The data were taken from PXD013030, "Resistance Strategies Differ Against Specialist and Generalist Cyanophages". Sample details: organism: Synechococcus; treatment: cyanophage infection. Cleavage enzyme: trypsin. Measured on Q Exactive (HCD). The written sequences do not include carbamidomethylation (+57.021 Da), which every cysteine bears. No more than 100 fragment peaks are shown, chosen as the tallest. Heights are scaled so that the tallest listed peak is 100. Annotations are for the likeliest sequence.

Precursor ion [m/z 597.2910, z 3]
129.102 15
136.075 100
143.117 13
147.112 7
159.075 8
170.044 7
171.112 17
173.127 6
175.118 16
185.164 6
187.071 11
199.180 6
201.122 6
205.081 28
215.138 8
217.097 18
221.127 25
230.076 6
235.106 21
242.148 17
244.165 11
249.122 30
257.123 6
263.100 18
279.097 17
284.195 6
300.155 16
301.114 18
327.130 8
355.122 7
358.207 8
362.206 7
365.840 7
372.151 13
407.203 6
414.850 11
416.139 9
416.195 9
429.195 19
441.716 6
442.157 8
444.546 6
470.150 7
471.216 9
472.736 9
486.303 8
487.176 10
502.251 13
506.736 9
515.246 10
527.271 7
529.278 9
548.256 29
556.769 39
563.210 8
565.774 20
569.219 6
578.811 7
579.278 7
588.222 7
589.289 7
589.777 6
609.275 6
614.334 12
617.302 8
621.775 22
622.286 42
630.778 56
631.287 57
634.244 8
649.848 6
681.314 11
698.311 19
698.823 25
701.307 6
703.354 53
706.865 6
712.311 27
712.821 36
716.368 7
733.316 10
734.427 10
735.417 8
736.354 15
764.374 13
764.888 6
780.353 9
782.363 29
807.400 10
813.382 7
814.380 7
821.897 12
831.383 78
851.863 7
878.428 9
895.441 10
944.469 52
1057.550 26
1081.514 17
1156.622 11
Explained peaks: y_1 147.112, y_2 244.165, y_3 358.207, y_4 486.303, y_6 716.368, y_7 831.383, y_7(2+) 416.195, y_8 944.469, y_8(2+) 472.736, y_9 1057.550, y_9(2+) 529.278, y_10 1156.622, y_10(2+) 578.811, y_11(2+) 614.334, y_12(2+) 649.848, y_13(2+) 706.865, y_14(2+) 764.374, y_15(2+) 821.897, b_2 263.100, b_5 563.210, b_6 634.244, b_7 733.316, y_1-H2O 129.102, y_7-H2O 813.382, a_2 235.106, internal AAV 242.148, internal NAA 257.123, internal AVI 284.195, internal DNA 301.114, internal DNAA 372.151, internal DDNA 416.139
Peptide call: FDDNAAVIIN(+0.98)DDKNPK
ID confidence: near certain, 98%
Elemental formula: C77H120N20O29; Calculated mass: 1788.8530 Da; Share of listed intensity explained: 28%; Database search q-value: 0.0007